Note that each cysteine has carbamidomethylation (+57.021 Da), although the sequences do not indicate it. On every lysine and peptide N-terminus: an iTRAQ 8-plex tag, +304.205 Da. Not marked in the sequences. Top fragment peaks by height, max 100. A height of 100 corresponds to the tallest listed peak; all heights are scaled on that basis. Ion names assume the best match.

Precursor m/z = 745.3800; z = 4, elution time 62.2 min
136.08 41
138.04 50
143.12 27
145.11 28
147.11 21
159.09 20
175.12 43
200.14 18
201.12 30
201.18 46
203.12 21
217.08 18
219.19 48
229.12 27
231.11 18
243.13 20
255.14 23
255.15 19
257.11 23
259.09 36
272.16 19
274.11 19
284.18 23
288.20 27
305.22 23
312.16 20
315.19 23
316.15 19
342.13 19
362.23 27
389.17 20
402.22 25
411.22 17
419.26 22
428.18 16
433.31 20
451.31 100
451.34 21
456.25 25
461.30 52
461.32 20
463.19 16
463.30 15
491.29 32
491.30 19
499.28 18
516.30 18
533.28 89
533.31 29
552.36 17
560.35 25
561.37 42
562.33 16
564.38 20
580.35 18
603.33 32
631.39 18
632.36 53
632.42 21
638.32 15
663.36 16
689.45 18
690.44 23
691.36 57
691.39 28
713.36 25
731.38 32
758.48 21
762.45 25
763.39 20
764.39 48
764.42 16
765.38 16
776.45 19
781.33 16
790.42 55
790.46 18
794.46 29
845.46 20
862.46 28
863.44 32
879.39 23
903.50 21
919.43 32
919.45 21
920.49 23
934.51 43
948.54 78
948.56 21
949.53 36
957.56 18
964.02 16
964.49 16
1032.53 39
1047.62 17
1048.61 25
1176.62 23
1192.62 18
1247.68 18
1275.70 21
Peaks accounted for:
mz,ion
451.31,y1 +K
794.46,y4 +DDI
491.29,b1 +W
562.33,b2 +A
691.36,b3 +E
790.42,b4 +V
903.50,b5 +L
1176.62,b8 +SAD
1247.68,b9 +A
433.31,y1-H2O
776.45,y4-H2O
463.30,a1
663.36,a3
159.09,Imm-W
Possible peptides:
1. WAEVLSADAFSAFEDAGLDDIK	0.90
Molecular formula: C121[13C]14H204N30[15N]2O43
Bonds covered: 9 of 21
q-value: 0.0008
Measured neutral mass: 2977.491 Da
Order not fixed by the main ion series: S6-D8, F10-L18, D19-I21

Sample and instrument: The biological source of the sample is Arachis hypogaea. Sample details: run type: fraction series; material: shell; extract: high-pH reversed-phase peptide fraction; itraq channels: mixed treatment conditions. Cleavage enzyme: trypsin. The instrument used was TripleTOF 5600.